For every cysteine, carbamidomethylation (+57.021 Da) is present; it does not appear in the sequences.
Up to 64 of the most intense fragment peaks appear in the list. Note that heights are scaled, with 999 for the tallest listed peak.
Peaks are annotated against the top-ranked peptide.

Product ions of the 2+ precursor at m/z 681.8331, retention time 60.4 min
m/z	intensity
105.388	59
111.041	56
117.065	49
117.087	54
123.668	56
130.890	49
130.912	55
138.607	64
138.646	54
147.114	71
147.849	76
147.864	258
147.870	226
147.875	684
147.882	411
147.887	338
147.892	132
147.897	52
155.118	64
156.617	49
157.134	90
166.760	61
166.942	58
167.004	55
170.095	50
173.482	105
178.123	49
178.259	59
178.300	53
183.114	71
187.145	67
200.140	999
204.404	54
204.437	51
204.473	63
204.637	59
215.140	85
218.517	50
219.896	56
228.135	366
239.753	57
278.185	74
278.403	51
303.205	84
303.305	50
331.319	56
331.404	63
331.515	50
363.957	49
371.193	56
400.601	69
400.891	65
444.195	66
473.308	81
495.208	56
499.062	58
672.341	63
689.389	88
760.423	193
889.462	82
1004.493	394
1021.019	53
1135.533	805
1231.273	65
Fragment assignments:
* 147.114 = y1 +K
* 303.205 = y3 +GV
* 473.308 = y5 +VA
* 689.389 = y7 +TD
* 760.423 = y8 +A
* 889.462 = y9 +E
* 1004.493 = y10 +D
* 1135.533 = y11 +M
* 228.135 = b2 +NI
* 200.140 = a2
First choice: NIMDEATDVAGVK - almost certain, 99%
Calculated monoisotopic mass: 1361.6497 Da | Precursor error: +1.4 ppm | Intensity explained: 39% | Protein match: Alanine--tRNA ligase (alaS, P61700) | Protein positions: 766-778

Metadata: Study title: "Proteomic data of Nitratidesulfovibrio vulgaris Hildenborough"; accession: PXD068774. Taxonomy: Nitratidesulfovibrio vulgaris str. Hildenborough. Conditions of this sample: strain: Hildenborough DSM 644; material: whole cell pellet; treatment: no sulfamethoxazole; dose: 0 µM; medium: hydrogen, acetate, sulfate; time: day 31, late stationary phase; extract: tryptic digest of crude extract. Enzyme used for proteolysis: trypsin. Note that the data were acquired on Orbitrap Fusion with HCD fragmentation.